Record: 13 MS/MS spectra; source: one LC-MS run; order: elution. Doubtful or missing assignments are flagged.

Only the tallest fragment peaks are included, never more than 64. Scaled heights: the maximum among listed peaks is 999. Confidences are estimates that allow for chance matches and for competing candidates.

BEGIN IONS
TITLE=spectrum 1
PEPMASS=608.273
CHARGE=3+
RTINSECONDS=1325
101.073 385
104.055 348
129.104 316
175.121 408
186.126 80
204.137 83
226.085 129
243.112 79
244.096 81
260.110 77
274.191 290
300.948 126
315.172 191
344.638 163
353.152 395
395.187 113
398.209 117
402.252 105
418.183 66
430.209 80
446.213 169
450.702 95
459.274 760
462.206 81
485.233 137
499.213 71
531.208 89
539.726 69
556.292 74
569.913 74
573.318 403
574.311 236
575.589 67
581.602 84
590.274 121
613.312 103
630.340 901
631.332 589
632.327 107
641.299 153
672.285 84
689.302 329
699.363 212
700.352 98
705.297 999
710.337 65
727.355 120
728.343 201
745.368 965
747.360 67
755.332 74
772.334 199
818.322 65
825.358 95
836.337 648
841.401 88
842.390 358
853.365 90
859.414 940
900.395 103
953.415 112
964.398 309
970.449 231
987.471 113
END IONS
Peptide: KGEM(ox)QDMQNN(deam)GNGQVR, 90%
Mods: oxidation on M4 and deamidation on N10
Cleavages seen: 14 of 15
Peak annotations:
705.297 b6
745.368 y7
859.414 y8
630.340 y6
459.274 y4
836.337 b7
175.121 y1
573.318 y5
353.152 b6(2+)
101.073 Imm-Q
842.390 y8-NH3
104.055 Imm-M
964.398 b8
274.191 y2
970.449 y9-NH3
728.343 y7-NH3
772.334 b7-CH4SO
315.172 b3
344.638 b6-NH3(2+)
641.299 b6-CH4SO
590.274 b5
398.209 b4-CH4SO
987.471 y9
402.252 y3
900.395 b8-CH4SO
613.312 y6-NH3
531.208 b9-NH3(2+)
244.096 internal-QD
462.206 b4
186.126 b2
430.209 y8(2+)
243.112 internal-QN
260.110 internal-MQ
556.292 y5-NH3
539.726 b9(2+)
818.322 b7-H2O

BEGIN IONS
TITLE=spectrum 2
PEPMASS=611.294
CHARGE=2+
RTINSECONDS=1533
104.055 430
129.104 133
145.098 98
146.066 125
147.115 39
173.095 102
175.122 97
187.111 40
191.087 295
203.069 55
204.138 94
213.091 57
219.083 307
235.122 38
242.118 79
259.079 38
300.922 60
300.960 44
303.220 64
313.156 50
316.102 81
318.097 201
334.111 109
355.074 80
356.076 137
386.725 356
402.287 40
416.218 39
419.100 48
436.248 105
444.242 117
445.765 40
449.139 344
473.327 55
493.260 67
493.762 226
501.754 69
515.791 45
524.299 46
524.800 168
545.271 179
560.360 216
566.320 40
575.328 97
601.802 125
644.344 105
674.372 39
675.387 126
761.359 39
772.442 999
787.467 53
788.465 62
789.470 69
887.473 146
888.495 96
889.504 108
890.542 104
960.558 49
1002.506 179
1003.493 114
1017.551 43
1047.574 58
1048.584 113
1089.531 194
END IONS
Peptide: MSDDPDSAVRK isolated at M+1, 99%
Mods: none
Cleavages seen: 10 of 10
Peak annotations:
772.442 y7
104.055 Imm-M
386.725 y7(2+)
449.139 b4
219.083 b2
191.087 a2
560.360 y5
318.097 internal-SDD
1089.531 y10
545.271 y10(2+)
1002.506 y9
887.473 y8
129.104 y1-H2O
675.387 y6
444.242 y8(2+)
334.111 b3
316.102 b3-H2O
501.754 y9(2+)
303.220 y2
213.091 internal-DP
473.327 y4
203.069 internal-SD
402.287 y3
147.115 y1

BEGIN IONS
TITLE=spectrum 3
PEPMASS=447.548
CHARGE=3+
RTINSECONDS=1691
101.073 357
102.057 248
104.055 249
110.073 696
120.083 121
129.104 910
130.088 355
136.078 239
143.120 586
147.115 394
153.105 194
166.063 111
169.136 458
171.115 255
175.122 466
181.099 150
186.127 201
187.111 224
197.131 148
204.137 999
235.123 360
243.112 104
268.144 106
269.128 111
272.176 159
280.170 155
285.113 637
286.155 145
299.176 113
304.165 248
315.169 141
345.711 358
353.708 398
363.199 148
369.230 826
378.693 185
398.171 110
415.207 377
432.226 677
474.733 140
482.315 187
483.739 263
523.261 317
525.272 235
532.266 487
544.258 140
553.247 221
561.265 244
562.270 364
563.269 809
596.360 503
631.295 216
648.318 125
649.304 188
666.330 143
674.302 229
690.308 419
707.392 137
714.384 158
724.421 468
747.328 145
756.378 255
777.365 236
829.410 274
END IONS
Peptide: ERFESQMQER isolated at M+1, 99%
Mods: none
Cleavages seen: 7 of 9
Source protein: Lysine--tRNA ligase (lysS, A0A5F0MW90)
Taxon: Carnobacterium divergens
Peak annotations:
563.269 y4
432.226 y3
175.122 y1
562.270 b4
101.073 Imm-Q
104.055 Imm-M
102.057 a1
304.165 y2
777.365 b6
674.302 y5-NH3
631.295 b5-H2O
649.304 b5
286.155 b2
544.258 b4-H2O
120.083 Imm-F
269.128 b2-NH3
268.144 b2-H2O

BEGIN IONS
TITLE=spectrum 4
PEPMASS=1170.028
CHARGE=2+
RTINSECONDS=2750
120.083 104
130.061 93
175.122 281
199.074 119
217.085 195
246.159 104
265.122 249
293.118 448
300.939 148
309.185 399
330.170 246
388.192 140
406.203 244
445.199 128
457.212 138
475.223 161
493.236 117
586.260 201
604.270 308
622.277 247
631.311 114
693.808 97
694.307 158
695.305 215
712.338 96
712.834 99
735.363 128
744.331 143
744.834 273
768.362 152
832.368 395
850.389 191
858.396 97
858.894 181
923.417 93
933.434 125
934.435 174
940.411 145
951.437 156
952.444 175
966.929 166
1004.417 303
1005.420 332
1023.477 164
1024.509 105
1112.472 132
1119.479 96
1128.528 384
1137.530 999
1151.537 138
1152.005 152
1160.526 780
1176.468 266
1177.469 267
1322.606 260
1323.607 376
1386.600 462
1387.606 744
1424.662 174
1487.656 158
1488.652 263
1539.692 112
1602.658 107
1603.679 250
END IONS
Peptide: EYLSELDTPIGDGDHGM(ox)NMAR isolated at M+2, 55% / EYLSELDTPIGDGDHGMNM(ox)AR isolated at M+2, 45%
The doubt is over which residue is modified.
Source protein: phosphoenolpyruvate--glycerone phosphotransferase (dhaL, A0A2R8A430)
Taxon: Carnobacterium divergens
Peak annotations for the first candidate:
1387.606 y13 13C
1386.600 y13
293.118 b2
832.368 y7
1323.607 y13-CH4SO 13C
1005.420 y9 13C
604.270 b5-H2O
1004.417 y9
175.122 y1
744.834 y14(2+) 13C
1177.469 y11 13C
1176.468 y11
1488.652 y14 13C
1322.606 y13-CH4SO
265.122 a2
622.277 b5
330.170 internal-LSE
406.203 b3
695.305 y6
850.389 b7
858.894 y16(2+) 13C
952.444 b8 13C
934.435 b8-H2O 13C
475.223 b4-H2O
1487.656 y14
694.307 y13(2+) 13C
951.437 b8
768.362 y7-CH4SO
940.411 y9-CH4SO
744.331 y14(2+)
388.192 b3-H2O
1112.472 y11-CH4SO
445.199 internal-SELD
735.363 b6
933.434 b8-H2O
493.236 b4
631.311 y6-CH4SO
246.159 y2
693.808 y13(2+)
858.396 y16(2+)

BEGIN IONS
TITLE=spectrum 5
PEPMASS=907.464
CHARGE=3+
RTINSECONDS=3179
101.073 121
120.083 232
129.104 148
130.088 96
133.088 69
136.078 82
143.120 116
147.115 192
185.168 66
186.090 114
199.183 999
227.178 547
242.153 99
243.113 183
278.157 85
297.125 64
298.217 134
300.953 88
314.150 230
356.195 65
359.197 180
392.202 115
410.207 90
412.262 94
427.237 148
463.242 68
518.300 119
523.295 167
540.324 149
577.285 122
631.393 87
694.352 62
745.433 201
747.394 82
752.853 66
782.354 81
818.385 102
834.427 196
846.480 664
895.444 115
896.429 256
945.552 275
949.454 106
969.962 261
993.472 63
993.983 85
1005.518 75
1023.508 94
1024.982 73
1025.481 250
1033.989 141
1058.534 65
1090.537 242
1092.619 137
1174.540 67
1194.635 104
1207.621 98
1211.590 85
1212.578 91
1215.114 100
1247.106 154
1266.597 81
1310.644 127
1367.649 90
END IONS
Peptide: LIANQLQFGVMHTGM(ox)IDSGINANMK isolated at M+1, 99%
Mods: oxidation on M15
Cleavages seen: 19 of 24
Peak annotations:
199.183 a2
227.178 b2
969.962 y18(2+)
896.429 y17(2+)
1025.481 y19-NH3(2+)
1090.537 y20(2+)
120.083 Imm-F
314.150 internal-ANQ
834.427 y8
147.115 y1
243.113 internal-NQ
523.295 b5-NH3
1247.106 y23(2+)
540.324 b5
129.104 y1-H2O
427.237 internal-IANQ
1033.989 y19(2+)
298.217 b3
577.285 y5
101.073 Imm-Q
392.202 y3
186.090 internal-AN
949.454 y9
818.385 y15(2+)
1215.114 y23-CH4SO(2+)
242.153 internal-QL
130.088 y1-NH3
412.262 b4
1367.649 y13
1211.590 y22(2+)
278.157 y2
747.394 y7
1266.597 y12
1024.982 y19-H2O(2+)
463.242 y4
752.853 y14(2+)
1058.534 y20-CH4SO(2+)

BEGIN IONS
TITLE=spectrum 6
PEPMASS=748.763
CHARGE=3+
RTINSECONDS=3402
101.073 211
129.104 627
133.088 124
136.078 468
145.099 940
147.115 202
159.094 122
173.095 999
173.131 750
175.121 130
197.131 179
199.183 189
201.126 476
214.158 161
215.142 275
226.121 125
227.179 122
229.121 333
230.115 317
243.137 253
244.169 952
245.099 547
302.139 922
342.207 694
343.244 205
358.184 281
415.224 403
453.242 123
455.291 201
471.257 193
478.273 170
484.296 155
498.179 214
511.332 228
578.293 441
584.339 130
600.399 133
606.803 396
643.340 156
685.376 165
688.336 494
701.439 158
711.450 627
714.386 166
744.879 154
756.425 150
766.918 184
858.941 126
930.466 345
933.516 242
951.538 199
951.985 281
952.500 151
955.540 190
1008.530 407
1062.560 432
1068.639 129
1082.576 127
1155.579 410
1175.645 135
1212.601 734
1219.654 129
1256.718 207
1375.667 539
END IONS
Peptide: SLKPVSVPM(ox)LIEANELYVPK isolated at M+1, 90%
Mods: oxidation on M9
Cleavages seen: 8 of 19
Peak annotations:
244.169 y2
173.131 a2
129.104 y1-H2O
711.450 b7
201.126 b2
136.078 Imm-Y
1062.560 y9
358.184 internal-PM(ox)L
933.516 y8
147.115 y1
955.540 b9
766.918 y13(2+)
478.273 b9(2+)
1175.645 y10

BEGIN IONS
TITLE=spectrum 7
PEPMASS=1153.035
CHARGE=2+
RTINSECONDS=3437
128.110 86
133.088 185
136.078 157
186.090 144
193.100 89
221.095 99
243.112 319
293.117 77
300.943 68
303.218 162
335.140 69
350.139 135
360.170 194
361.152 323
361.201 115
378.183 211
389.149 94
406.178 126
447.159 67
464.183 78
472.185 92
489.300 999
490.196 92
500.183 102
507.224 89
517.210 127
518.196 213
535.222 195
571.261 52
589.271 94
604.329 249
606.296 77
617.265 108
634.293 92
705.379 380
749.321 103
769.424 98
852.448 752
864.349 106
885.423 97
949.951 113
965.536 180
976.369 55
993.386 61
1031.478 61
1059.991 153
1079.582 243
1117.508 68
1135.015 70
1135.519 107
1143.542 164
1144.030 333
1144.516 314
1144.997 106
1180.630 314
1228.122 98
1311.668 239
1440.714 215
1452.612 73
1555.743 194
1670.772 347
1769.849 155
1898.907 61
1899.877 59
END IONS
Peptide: ANGYEVDDEMTNIFTDWRK isolated at M+1, 99%
Mods: none
Cleavages seen: 16 of 18
Source protein: Formate acetyltransferase (pflB, A0AAW8RFT6)
Taxon: Carnobacterium divergens
Peak annotations:
489.300 y3
852.448 y6
705.379 y5
1670.772 y13
243.112 b3
1180.630 y9
604.329 y4
1079.582 y8
1311.668 y10
1440.714 y11
518.196 b5-NH3
378.183 a4
535.222 b5
1555.743 y12
965.536 y7
303.218 y2
136.078 Imm-Y
1769.849 y14
1059.991 y17(2+)
186.090 b2
350.139 internal-GYE
517.210 b5-H2O
406.178 b4
949.951 y15(2+)
617.265 b6-NH3
864.349 b8
749.321 b7
221.095 internal-GY
885.423 y14(2+)
389.149 b4-NH3
634.293 b6
193.100 internal-GY-CO
507.224 a5
464.183 internal-NGYE
293.117 internal-YE
606.296 a6
1452.612 b13
335.140 internal-NGY
1031.478 y16(2+)
993.386 b9
976.369 b9-NH3

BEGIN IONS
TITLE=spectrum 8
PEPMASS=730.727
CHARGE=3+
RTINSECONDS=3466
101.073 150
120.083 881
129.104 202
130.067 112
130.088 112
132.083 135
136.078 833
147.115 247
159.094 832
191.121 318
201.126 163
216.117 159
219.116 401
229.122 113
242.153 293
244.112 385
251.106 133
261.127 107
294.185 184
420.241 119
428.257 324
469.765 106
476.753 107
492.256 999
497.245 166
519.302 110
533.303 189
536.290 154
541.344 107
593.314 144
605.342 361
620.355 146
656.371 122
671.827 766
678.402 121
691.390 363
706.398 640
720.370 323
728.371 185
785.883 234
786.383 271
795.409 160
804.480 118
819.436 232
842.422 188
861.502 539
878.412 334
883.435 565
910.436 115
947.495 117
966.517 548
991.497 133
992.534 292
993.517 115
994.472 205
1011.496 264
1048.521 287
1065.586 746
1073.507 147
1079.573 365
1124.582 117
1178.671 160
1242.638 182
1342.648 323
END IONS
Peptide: GLDIHGLPYVIQYDLPM(ox)TK isolated at M+1, 98%
Mods: oxidation on M17
Cleavages seen: 11 of 18
Peak annotations:
492.256 y4
136.078 Imm-Y
1065.586 b10
706.398 b7
883.435 y7
966.517 b9
605.342 y5
428.257 y4-CH4SO
720.370 y6
1011.496 y8
147.115 y1
819.436 y7-CH4SO
994.472 y8-NH3
129.104 y1-H2O
533.303 b10(2+)
497.245 y8-H2O(2+)
1178.671 b11
536.290 b5
101.073 Imm-Q
593.314 b6
656.371 y6-CH4SO
678.402 a7
947.495 y8-CH4SO
1124.582 y9
130.088 y1-NH3
541.344 y5-CH4SO

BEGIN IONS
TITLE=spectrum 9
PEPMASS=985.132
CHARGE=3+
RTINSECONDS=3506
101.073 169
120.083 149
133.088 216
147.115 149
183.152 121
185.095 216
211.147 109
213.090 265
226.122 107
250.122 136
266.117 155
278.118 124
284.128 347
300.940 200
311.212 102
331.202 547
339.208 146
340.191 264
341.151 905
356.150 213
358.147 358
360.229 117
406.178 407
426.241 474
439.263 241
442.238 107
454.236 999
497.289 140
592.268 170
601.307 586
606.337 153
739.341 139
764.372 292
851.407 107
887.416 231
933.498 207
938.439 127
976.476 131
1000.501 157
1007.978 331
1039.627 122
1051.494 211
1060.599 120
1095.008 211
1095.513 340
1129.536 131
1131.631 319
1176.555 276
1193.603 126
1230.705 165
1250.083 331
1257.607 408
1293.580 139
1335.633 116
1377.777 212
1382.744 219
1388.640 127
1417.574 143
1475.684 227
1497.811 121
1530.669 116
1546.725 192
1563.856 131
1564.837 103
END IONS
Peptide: DPAGLFYSSPEELASMGAEINM(ox)EHNVK isolated at M+1, 99%
Mods: oxidation on M22
Cleavages seen: 18 of 26
Source protein: NADH oxidase (CKN69_08080, A0A7Z8G4T1)
Taxon: Carnobacterium divergens
Peak annotations:
454.236 b5
341.151 b4
601.307 b6
426.241 a5
1257.607 y11
284.128 b3
1095.513 y20(2+) 13C
1007.978 y18(2+)
1250.083 y22(2+)
764.372 b7
213.090 b2
887.416 y7
1475.684 y13
185.095 a2
356.150 internal-PEE
1051.494 y19(2+)
1095.008 y20(2+)
1546.725 y14
1000.501 y8
266.117 b3-H2O
120.083 Imm-F
147.115 y1
339.208 internal-PAGL
497.289 y4
1293.580 b12
938.439 b9
1388.640 y12
1193.603 y11-CH4SO
360.229 y3
226.122 internal-PAG
851.407 b8

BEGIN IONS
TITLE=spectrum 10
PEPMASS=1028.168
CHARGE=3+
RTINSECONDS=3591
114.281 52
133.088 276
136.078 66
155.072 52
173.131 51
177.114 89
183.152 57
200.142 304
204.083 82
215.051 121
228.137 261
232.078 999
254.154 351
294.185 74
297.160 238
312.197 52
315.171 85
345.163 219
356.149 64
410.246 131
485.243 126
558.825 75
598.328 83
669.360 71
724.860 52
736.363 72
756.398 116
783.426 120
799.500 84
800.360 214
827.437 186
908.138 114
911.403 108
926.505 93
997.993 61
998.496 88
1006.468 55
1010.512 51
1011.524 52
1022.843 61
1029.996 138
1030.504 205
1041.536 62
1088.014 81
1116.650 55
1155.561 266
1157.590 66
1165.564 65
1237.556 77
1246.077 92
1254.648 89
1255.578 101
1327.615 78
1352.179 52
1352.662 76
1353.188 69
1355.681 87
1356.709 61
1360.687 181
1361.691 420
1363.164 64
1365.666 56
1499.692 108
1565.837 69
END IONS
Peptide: NISLYC(cam)GVDPTGDSMHIGHLIPFMM(ox)MK isolated at M+2, 20% / NISLYC(cam)GVDPTGDSMHIGHLIPFM(ox)MMK isolated at M+2, 20% / NISLYC(cam)GVDPTGDSMHIGHLIPFMMM(ox)K isolated at M+2, 20%
The doubt is over which residue is modified.
Peak annotations for the first candidate:
200.142 a2
228.137 b2
297.160 b3-H2O
800.360 y6
1030.504 y18(2+) 13C
1029.996 y18(2+)
410.246 b4-H2O
998.496 y18-CH4SO(2+) 13C
315.171 b3
736.363 y6-CH4SO
136.078 Imm-Y
1165.564 y21(2+)
997.993 y18-CH4SO(2+)

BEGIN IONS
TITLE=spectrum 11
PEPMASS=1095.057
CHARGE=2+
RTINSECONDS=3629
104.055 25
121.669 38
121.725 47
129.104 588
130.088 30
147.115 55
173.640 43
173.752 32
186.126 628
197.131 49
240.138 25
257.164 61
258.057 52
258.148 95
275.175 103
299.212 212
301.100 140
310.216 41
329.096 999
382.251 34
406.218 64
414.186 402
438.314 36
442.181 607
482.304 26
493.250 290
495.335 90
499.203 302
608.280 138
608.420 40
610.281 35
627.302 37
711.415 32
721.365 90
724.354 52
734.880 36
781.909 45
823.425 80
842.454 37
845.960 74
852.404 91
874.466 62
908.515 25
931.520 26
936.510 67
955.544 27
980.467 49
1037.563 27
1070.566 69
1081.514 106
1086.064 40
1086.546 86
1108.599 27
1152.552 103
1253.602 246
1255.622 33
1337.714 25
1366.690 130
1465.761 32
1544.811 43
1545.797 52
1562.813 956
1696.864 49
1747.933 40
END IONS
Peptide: C(cam)N(-nh3)ALGKPVITATQMLDSMQK, 75%
Peak annotations:
329.096 b3
1562.813 y14
186.126 internal-GK
442.181 b4
129.104 y1-H2O
414.186 a4
499.203 b5
493.250 y4
1253.602 y11
299.212 internal-LGK
301.100 a3
608.280 y5
1366.690 y12
1081.514 y9
1152.552 y10
275.175 y2
258.148 y2-NH3
852.404 y7
721.365 y6
1086.546 precursor-NH3(2+)
823.425 b8
845.960 y15(2+)
936.510 b9
406.218 y3
874.466 y16(2+)
257.164 y2-H2O
147.115 y1
724.354 b7
1545.797 y14-NH3
258.057 b2
980.467 y8
197.131 internal-PV
1696.864 b16
781.909 y14(2+)
1544.811 y14-H2O
310.216 internal-PVI
1747.933 y16
627.302 b6
438.314 internal-KPVI
734.880 b14(2+)
382.251 internal-GKPV
1465.761 y13
130.088 y1-NH3
1037.563 b10
1108.599 b11
482.304 internal-PVITA
1337.714 b13
104.055 Imm-M
908.515 a9

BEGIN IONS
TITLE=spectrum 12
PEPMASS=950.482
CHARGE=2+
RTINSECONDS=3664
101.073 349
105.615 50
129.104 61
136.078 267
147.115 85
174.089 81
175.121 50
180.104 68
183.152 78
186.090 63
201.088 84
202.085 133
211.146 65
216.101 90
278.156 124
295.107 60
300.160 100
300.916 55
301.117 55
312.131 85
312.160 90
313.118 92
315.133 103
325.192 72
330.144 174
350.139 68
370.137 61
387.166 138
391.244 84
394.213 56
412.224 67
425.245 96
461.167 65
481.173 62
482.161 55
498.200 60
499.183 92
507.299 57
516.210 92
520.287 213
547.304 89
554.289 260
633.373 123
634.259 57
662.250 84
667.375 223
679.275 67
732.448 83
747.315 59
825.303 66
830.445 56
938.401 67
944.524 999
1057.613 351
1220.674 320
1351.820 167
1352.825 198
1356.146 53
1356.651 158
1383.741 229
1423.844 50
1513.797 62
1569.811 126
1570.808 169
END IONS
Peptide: NSQGEYYLPDVIEIMK isolated at M+1, 99%
Mods: none
Cleavages seen: 13 of 15
Source protein: Bifunctional protein GlmU (glmU, A0AAW8R9D3)
Taxon: Carnobacterium divergens
Peak annotations:
944.524 y8
1057.613 y9
101.073 Imm-Q
1220.674 y10
136.078 Imm-Y
554.289 internal-PDVIE
1383.741 y11
667.375 internal-PDVIEI
520.287 y4
330.144 b3
1570.808 y13 13C
387.166 b4
202.085 b2
1569.811 y13
278.156 y2
633.373 y5
315.133 internal-QGE
425.245 internal-LPDV
499.183 b5-NH3
516.210 b5
313.118 b3-NH3
216.101 internal-SQ
312.160 internal-PDV
147.115 y1
312.131 b3-H2O
662.250 b6-NH3
391.244 y3
732.448 y6
174.089 a2
183.152 internal-LP-CO
350.139 internal-GEY
679.275 b6
938.401 b8-NH3
211.146 internal-LP
186.090 internal-QG
370.137 b4-NH3
129.104 y1-H2O
498.200 b5-H2O
830.445 y7-NH3

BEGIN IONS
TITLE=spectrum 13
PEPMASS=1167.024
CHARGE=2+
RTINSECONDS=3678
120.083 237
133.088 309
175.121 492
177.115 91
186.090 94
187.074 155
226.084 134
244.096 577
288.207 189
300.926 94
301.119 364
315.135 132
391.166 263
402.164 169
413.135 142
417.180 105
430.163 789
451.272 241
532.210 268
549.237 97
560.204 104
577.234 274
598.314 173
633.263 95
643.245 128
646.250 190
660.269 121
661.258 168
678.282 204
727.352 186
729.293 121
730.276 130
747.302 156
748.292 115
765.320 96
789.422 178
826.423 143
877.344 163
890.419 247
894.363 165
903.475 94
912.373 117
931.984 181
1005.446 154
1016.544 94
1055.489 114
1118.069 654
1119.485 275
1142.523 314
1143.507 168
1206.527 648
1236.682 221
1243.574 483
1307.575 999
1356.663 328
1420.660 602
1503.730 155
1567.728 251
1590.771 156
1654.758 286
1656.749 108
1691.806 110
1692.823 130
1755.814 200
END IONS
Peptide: DANEFTSFLTSNDYEM(ox)YIR isolated at M+1, 99%
Mods: oxidation on M16
Cleavages seen: 17 of 18
Source protein: YceG-like family protein (CKN69_12285, A0A7Z8G4D5)
Taxon: Carnobacterium divergens
Peak annotations:
1307.575 y10
430.163 b4
1206.527 y9
1420.660 y11
244.096 internal-NE
175.121 y1
1243.574 y10-CH4SO
301.119 b3
1356.663 y11-CH4SO
1142.523 y9-CH4SO
1654.758 y13
1119.485 y8
577.234 b5
391.166 internal-NEF
1567.728 y12
890.419 y6
451.272 y3
120.083 Imm-F
678.282 b6
1755.814 y14
288.207 y2
727.352 y5
598.314 y4
661.258 b6-NH3
747.302 b7-H2O
1590.771 y13-CH4SO
1503.730 y12-CH4SO
187.074 b2
1005.446 y7
826.423 y6-CH4SO
413.135 b4-NH3
226.084 internal-NE-H2O
315.135 internal-ANE
1692.823 y14-CH4SO 13C
660.269 b6-H2O
748.292 b7-NH3
1055.489 y8-CH4SO
1691.806 y14-CH4SO
560.204 b5-NH3
549.237 a5
765.320 b7
186.090 internal-AN

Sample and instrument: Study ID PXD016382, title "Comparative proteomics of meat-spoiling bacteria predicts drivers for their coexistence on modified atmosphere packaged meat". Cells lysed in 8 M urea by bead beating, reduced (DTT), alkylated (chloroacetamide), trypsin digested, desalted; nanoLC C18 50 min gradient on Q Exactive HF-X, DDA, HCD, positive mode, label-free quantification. Sample details: material: bacterial cells; medium: meat simulation medium; time: exponential growth phase. Protein digestion was performed with trypsin. How were the spectra acquired? On Q Exactive HF-X, using HCD.